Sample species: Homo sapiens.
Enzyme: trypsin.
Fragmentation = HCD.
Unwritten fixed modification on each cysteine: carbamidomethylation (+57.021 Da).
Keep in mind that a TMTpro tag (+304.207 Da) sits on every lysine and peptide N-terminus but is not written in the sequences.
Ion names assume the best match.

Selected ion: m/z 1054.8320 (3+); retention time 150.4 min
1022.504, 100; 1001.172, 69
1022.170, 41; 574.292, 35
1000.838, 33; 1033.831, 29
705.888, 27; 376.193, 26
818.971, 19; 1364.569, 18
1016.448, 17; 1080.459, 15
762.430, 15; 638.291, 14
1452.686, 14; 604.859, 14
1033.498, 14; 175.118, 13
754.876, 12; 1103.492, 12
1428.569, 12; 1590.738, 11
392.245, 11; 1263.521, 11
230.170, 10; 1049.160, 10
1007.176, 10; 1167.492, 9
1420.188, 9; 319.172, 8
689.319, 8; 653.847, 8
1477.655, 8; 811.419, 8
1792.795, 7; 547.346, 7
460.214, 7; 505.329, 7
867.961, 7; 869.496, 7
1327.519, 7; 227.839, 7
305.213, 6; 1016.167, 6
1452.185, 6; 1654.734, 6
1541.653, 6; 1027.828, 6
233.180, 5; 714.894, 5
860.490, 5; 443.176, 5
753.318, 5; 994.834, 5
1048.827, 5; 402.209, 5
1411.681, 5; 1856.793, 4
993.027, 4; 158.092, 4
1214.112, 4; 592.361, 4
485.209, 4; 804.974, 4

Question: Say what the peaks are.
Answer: 175.118 = y1+ +R, 319.172 = y3+ +GS, 638.291 = y6+ +ATM(+15.99), 753.318 = y7+ +D, 1080.459 = y10+ +PTE, 1167.492 = y11+ +S, 1327.519 = y12+ +C, 1428.569 = y13+ +T, 1541.653 = y14+ +L, 1654.734 = y15+ +L, 1856.793 = y17+ +SD, 392.245 = b1+ +S, 505.329 = b2+ +L, 592.361 = b3+ +S, 653.847 = b6++ +KS(+79.97)D, 754.876 = b8++ +SD, 811.419 = b9++ +L, 867.961 = b10++ +L, 158.092 = y1-NH3+, 402.209 = y4-CH4SO+, 574.292 = y6-CH4SO+, 689.319 = y7-CH4SO+, 1103.492 = y11-CH4SO+, 1263.521 = y12-CH4SO+, 1364.569 = y13-CH4SO+, 1477.655 = y14-CH4SO+, 1590.738 = y15-CH4SO+, 1792.795 = y17-CH4SO+, 547.346 = b5-H3PO4++, 604.859 = b6-H3PO4++, 705.888 = b8-H3PO4++, 762.430 = b9-H3PO4++, 818.971 = b10-H3PO4++, 869.496 = b11-H3PO4++, 993.027 = b13-H3PO4++, 1033.498 = b13-NH3++, 1214.112 = b17-H3PO4++, 1022.170 = p-H3PO4+++, 1048.827 = p-H2O+++, 1049.160 = p-NH3+++, 443.176 = internal PTED, 305.213 = intact tag, 1022.504 = p-H3PO4+++ isotope

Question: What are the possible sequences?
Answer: SLSKS(+79.97)DSDLLTCSPTEDATM(+15.99)GSR
Estimated confidence: high, 95%
Alternative assignments: SLS(+79.97)KSDSDLLTCSPTEDATM(+15.99)GSR [very low, 5%]
Same sequence; the site is what is uncertain.

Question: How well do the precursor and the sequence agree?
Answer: The calculated m/z comes out at 1054.8324, for an error of -0.4 ppm.